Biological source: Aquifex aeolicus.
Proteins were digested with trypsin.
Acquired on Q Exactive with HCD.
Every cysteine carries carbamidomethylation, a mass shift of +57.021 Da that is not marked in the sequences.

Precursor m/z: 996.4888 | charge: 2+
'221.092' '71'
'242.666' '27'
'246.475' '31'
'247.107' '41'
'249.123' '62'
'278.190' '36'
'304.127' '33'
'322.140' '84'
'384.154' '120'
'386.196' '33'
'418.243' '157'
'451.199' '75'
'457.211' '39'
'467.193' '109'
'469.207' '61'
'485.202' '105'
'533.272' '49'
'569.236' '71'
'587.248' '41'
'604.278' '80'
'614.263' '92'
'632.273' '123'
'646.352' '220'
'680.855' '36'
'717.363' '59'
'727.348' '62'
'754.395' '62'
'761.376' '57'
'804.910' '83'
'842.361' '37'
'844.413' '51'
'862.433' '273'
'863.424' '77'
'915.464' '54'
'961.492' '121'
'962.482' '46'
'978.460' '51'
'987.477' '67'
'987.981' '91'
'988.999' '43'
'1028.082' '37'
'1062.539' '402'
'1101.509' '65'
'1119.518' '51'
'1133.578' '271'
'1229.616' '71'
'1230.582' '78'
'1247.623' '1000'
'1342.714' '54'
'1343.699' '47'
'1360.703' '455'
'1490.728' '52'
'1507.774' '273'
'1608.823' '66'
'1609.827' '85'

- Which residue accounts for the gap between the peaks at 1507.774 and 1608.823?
  Taking the difference yields 101.049, in agreement with threonine (T), residue mass 101.048.

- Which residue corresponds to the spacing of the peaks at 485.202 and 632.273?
  Observed 147.071, residue mass 147.068, matched to phenylalanine (F).

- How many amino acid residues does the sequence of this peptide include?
  It has 17 residues.

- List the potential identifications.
  YGYTFINATVTDIDRDK
How sure: almost certain

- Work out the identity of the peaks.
  1247.623 = y(11), 1360.703 = y(12), 1062.539 = y(9), 1507.774 = y(13), 862.433 = y(7), 1133.578 = y(10), 646.352 = y(5), 418.243 = y(3), 632.273 = b(5), 961.492 = y(8), 384.154 = b(3), 467.193 = b(4)-H2O, 485.202 = b(4), 614.263 = b(5)-H2O, 987.981 = p-NH3++, 1609.827 = y(14) isotope, 322.140 = GYT internal, 804.910 = y(14)++, 604.278 = a(5), 1230.582 = y(11)-NH3, 221.092 = b(2), 1229.616 = y(11)-H2O, 987.477 = p-H2O++, 1608.823 = y(14), 727.348 = b(6)-H2O, 249.123 = TF internal, 754.395 = y(13)++, 469.207 = GYTF internal, 761.376 = y(6), 844.413 = y(7)-H2O, 533.272 = y(4), 457.211 = a(4), 680.855 = y(12)++, 304.127 = GYT-H2O internal

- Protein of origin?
  Flavocytochrome C sulfide dehydrogenase (dhsU, O66598), residues 109 to 125.

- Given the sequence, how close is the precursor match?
  The calculated m/z equals 996.4891; accordingly, the error equals -0.3 ppm.

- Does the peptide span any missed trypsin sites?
  1 found, after R15.